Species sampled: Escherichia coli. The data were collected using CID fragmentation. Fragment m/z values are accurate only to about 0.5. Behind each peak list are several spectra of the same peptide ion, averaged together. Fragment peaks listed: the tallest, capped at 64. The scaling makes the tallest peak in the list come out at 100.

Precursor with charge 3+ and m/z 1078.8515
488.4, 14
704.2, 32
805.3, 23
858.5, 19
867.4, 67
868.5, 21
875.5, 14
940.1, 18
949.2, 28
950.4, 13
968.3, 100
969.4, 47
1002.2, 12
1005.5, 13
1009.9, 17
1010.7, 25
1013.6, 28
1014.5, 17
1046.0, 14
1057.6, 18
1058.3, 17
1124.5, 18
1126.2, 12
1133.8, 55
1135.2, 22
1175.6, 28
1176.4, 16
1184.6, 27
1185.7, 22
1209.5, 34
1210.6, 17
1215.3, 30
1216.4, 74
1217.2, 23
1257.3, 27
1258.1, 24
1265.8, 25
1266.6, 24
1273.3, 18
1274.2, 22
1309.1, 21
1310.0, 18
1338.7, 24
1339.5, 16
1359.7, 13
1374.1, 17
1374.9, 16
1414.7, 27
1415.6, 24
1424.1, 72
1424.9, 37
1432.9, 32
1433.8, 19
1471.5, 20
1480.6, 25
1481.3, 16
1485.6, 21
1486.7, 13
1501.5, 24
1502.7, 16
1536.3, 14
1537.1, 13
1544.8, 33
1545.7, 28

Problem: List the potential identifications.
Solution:
1) VDGVFTADPAKDPTATM(ox)YEQLTYSEVLEK (0.99)

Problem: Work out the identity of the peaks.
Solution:
* 488.4 = y4
* 704.2 = y6
* 968.3 = y8
* 1209.5 = y10
* 1338.7 = y11
* 1501.5 = y12
* 875.5 = y14++
* 1009.9 = y17++
* 1273.3 = y22++
* 1432.9 = y25++
* 1046.0 = y28+++
* 805.3 = b8
* 1216.4 = b12
* 1485.6 = b15
* 949.2 = b18++
* 1013.6 = b19++
* 1133.8 = b21++
* 1184.6 = b22++
* 1374.1 = b25++
* 1424.1 = b26++
* 1480.6 = b27++
* 1544.8 = b28++
* 858.5 = b17-H2O++
* 1175.6 = b22-H2O++
* 867.4 = y7 or b17++
* 1414.7 = b14 or b26-H2O++
* 969.4 = y8 M+1
* 1210.6 = y10 M+1
* 1339.5 = y11 M+1
* 1486.7 = b15 M+1
* 1502.7 = y12 M+1